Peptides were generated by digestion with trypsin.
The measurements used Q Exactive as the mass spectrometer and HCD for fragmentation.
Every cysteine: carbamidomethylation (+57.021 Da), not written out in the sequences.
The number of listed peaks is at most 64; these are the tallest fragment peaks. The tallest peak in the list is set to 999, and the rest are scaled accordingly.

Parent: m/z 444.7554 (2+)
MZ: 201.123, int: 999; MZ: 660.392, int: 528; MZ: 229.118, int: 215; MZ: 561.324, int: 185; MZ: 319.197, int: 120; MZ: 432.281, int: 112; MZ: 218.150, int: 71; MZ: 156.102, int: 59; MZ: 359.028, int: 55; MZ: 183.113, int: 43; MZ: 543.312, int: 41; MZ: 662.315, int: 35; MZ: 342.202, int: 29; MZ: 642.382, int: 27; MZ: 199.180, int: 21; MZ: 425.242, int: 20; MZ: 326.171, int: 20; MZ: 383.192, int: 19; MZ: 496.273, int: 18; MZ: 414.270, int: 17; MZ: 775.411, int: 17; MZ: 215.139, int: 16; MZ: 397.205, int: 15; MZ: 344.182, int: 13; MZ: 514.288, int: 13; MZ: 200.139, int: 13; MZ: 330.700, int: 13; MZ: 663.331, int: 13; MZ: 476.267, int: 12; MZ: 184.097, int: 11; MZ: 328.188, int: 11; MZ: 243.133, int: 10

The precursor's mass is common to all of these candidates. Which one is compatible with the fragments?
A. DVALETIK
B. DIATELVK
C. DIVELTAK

The answer is C, DIVELTAK. b and y ions matched to peaks: 0 for A, 3 for B and 8 for C.

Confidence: confident
Peak labels:
ion	m/z
a2	201.12
y6	660.39
b2	229.12
y5	561.32
y3	319.20
y4	432.28
y2	218.15
y5-H2O	543.31
IVE internal	342.20
y6-H2O	642.38
ELT-H2O internal	326.17
y4-H2O	414.27
LT internal	215.14
ELT internal	344.18
y2-H2O	200.14
y6^2	330.70
b3	328.19
EL internal	243.13